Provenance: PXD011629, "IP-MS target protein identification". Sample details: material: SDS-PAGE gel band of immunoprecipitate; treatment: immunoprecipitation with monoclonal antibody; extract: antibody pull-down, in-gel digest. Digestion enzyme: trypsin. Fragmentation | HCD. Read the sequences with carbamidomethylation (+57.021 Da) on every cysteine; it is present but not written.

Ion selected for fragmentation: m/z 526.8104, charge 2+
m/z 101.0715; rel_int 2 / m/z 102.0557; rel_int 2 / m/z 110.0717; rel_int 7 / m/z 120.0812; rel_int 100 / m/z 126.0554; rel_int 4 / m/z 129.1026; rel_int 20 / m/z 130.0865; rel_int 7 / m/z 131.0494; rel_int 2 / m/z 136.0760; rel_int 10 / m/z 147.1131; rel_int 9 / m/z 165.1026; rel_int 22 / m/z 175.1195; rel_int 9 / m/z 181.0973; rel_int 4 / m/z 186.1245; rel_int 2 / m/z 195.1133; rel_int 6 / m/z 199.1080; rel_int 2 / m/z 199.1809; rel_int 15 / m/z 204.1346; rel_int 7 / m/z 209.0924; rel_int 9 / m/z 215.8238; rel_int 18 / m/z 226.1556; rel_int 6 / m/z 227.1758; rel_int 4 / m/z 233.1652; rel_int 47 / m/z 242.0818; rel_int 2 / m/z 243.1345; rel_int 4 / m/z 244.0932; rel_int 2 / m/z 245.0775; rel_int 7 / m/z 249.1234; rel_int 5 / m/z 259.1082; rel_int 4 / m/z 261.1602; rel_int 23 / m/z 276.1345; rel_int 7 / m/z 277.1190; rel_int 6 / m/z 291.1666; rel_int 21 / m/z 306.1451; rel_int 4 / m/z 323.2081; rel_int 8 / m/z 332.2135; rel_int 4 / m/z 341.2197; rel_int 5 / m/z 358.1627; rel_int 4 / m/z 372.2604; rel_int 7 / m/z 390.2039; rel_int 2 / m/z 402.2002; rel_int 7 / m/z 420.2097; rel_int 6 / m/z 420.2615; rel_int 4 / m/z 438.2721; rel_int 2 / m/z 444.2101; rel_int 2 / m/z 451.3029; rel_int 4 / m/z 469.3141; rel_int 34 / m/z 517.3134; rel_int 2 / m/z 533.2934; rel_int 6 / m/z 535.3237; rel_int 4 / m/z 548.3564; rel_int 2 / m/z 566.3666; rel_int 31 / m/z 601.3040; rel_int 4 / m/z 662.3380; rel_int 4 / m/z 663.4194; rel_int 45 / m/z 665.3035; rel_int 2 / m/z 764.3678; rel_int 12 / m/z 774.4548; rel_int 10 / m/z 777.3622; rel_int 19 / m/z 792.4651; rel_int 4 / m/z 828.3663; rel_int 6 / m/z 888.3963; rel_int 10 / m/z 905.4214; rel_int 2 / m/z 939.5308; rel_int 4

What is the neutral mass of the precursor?
1051.606 Da, from (m/z − 1.00728) × 2.

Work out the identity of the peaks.
102.0557 immonium E, 120.0812 immonium F, 129.1026 y1-H2O+, 130.0865 y1-NH3+, 147.1131 y1+, 195.1133 internal PP, 226.1556 internal PK, 233.1652 a2+, 249.1234 internal FE-CO, 259.1082 internal FE-H2O, 261.1602 b2+, 277.1190 internal FE, 323.2081 internal PPK, 332.2135 y6++, 372.2604 y3+, 390.2039 b3+, 420.2615 internal PPPK, 451.3029 y4-H2O+, 469.3141 y4+, 517.3134 internal PPPPK, 566.3666 y5+, 663.4194 y6+, 774.4548 y7-H2O+, 792.4651 y7+, 939.5308 y8+

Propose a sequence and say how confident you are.
1. IFEPPPPKK (confidence 0.99)
Apparently also in the isolation window: FQDELESGK (2+, m/z 526.75): 204.1346 y2+, 276.1345 b2+, 291.1666 y3+, 420.2097 y4+, 533.2934 y5+, 662.3380 y6+, 777.3622 y7+, 905.4214 y8+